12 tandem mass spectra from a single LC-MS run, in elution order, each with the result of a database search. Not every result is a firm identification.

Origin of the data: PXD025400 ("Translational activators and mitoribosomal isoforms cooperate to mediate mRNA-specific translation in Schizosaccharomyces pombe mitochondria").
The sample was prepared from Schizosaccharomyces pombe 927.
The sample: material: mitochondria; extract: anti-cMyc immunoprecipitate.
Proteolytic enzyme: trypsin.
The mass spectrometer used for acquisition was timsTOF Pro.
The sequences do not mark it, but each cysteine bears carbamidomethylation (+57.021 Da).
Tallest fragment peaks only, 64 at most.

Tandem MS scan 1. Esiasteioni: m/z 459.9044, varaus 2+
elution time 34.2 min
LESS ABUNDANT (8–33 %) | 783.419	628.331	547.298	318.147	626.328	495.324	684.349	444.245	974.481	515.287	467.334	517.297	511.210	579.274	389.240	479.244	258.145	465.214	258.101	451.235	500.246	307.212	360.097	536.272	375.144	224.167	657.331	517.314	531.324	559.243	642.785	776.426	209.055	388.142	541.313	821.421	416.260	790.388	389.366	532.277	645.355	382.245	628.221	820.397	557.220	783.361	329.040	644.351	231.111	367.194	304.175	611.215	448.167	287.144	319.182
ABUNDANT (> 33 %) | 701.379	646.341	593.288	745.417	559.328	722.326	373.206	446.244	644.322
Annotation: none made
Match: unidentified

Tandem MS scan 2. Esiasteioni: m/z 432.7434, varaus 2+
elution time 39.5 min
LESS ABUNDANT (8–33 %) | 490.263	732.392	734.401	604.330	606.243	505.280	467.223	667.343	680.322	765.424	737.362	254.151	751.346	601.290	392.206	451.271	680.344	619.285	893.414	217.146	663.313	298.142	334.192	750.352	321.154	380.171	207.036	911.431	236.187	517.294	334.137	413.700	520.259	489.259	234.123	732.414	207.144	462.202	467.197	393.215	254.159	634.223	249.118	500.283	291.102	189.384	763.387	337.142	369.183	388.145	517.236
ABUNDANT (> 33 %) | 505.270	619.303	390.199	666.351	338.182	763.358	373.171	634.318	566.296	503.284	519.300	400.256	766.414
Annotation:
* 390.199 = y3 +NEK
* 503.284 = y4 +L
* 666.351 = y5 +Y
* 765.424 = y6 +V
* 373.171 = y3-NH3
Match: VVYLNEK (confidence 80%)

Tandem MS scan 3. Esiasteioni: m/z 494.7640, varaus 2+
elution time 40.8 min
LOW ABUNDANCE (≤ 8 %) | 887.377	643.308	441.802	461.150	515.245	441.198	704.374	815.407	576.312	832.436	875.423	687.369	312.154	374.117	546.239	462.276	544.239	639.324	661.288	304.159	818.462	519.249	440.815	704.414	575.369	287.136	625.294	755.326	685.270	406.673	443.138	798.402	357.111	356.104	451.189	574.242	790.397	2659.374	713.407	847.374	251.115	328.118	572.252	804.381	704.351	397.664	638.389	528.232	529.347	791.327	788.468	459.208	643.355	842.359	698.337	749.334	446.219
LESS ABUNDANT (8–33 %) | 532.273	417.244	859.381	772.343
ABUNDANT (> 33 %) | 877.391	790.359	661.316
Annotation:
* 462.276 = y4
* 576.312 = y5 +N
* 704.374 = y6 +Q
* 832.436 = y7 +Q
* 815.407 = y7-NH3
Match: GVQQNPFAK (confidence 75%)
Probably co-isolated: LSEEDIER [z=2] - y2 304.159, y3 417.244, b4 459.208, y4 532.273, y5 661.316, y6 790.359, y7 877.391

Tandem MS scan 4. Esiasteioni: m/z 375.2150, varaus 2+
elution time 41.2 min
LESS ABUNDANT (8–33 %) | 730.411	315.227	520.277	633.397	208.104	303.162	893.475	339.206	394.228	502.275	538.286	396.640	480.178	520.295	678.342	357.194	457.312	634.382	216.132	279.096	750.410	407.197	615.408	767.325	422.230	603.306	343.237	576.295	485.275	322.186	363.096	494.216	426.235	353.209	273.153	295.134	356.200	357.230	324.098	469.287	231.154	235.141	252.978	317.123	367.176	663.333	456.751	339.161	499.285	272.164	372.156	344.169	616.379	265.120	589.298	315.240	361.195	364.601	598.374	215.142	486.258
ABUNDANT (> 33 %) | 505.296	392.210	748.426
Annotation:
* 392.210 = y4
* 505.296 = y5 +L
* 603.306 = b6
* 216.132 = y2-H2O
Match: MILSASK (confidence 35%)

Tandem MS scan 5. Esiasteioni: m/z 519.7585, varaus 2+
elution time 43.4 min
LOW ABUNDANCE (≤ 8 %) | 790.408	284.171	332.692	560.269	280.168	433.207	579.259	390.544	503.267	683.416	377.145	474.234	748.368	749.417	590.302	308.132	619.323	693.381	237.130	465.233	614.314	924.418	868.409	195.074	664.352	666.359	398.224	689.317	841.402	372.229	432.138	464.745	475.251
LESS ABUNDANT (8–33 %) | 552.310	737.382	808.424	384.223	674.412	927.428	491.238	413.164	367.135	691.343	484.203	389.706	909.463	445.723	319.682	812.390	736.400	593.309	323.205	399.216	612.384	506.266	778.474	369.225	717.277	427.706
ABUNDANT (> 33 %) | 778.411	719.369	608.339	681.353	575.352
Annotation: none made
Match: not identified

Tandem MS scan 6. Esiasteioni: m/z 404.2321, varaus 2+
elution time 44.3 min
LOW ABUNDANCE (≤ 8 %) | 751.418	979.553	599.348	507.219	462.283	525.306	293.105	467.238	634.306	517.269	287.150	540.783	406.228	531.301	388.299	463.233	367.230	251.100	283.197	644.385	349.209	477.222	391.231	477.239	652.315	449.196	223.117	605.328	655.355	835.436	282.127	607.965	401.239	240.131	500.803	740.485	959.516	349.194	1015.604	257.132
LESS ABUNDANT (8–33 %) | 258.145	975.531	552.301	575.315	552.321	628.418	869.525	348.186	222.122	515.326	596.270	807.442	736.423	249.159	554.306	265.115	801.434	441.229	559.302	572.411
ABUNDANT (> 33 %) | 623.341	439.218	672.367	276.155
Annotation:
* 276.155 = y2 +EK
* 439.218 = y3 +Y
* 552.301 = y4 +L
* 623.341 = y5 +A
* 736.423 = y6 +I
* 258.145 = y2-H2O
* 605.328 = y5-H2O
Match: AIALYEK (confidence 95%)

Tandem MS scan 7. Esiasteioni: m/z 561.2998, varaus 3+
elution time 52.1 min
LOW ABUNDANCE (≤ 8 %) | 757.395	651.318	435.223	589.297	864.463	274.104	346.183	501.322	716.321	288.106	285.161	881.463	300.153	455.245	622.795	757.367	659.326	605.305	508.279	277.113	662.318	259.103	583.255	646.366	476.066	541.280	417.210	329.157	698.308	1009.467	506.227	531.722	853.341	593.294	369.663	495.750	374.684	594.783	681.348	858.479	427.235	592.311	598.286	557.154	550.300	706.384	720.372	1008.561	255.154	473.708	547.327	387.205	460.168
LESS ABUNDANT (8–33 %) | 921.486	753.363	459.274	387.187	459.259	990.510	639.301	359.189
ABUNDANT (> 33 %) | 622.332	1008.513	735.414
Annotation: none made
Match: unidentified

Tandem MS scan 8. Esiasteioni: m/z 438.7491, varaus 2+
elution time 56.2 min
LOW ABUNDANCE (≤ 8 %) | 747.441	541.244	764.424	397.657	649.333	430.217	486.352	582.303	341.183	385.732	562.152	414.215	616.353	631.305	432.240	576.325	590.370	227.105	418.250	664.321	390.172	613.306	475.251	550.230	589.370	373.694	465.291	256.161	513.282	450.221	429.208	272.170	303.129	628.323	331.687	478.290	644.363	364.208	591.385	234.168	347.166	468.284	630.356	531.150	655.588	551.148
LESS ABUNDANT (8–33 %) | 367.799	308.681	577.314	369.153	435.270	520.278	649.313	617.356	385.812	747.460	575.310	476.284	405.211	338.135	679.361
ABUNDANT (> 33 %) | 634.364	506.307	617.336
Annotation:
* 435.270 = y3 +FIR
* 506.307 = y4 +A
* 634.364 = y5 +Q
* 747.460 = y6 +I
* 418.250 = y3-NH3
* 617.336 = y5-NH3
Match: EIQAFIR (confidence 80%)

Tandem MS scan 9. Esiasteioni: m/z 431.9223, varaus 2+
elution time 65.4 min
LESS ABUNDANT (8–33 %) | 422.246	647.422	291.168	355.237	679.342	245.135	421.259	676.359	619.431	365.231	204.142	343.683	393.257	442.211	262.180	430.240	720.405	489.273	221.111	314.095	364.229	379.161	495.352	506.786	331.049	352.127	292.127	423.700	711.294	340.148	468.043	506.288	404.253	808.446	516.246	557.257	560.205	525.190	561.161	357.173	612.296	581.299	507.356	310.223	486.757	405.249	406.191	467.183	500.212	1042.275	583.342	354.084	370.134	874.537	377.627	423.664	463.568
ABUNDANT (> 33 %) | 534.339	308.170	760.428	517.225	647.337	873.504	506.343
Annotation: none made
Match: not identified

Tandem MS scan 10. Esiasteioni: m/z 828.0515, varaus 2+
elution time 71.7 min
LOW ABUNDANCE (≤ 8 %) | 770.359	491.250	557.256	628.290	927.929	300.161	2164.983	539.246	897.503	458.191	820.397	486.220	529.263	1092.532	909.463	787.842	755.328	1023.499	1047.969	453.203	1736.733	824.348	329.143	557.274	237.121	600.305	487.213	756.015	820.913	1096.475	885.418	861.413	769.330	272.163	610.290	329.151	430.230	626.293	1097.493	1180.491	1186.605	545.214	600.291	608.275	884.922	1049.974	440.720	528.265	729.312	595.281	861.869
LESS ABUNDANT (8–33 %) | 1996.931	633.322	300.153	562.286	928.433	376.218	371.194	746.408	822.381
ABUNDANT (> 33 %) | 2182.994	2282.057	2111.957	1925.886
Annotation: none made
Match: unidentified
Part of the spectrum fits: AEVADAASEVHSEYNYLAADTGAK [z=3] - b3 300.153, b4 371.194, y4 376.218, b5 486.220, y5 491.250, b6 557.256, y6 562.286, b7 628.290, y7 633.322, y8 746.408, y9 909.463, b16 1736.733, y18 1925.886, y19 1996.931, y20 2111.957, y21 2182.994, y22 2282.057

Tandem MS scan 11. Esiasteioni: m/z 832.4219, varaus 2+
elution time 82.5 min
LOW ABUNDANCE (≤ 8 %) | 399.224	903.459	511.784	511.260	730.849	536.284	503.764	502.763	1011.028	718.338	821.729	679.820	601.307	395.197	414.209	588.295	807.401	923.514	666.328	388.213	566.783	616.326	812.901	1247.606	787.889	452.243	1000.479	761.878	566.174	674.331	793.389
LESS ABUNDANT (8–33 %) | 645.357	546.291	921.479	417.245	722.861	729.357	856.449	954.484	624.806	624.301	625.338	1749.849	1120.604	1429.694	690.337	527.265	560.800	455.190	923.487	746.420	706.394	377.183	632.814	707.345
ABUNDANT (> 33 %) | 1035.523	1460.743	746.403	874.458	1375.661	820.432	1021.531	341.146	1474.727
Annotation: none made
Match: unknown

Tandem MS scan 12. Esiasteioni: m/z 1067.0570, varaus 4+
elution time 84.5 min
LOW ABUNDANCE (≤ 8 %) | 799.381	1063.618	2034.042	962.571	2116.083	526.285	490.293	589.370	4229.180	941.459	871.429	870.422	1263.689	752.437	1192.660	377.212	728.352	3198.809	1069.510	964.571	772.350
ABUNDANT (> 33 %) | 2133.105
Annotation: none made
Match: unidentified
Part of the spectrum fits: VPISESDAAAETPLYVITTR [z=2] - y3 377.212, b5 526.285, y5 589.370, b8 799.381, b9 870.422, b10 941.459, y8 962.571, y9 1063.618, y10 1192.660, y11 1263.689, y19 2034.042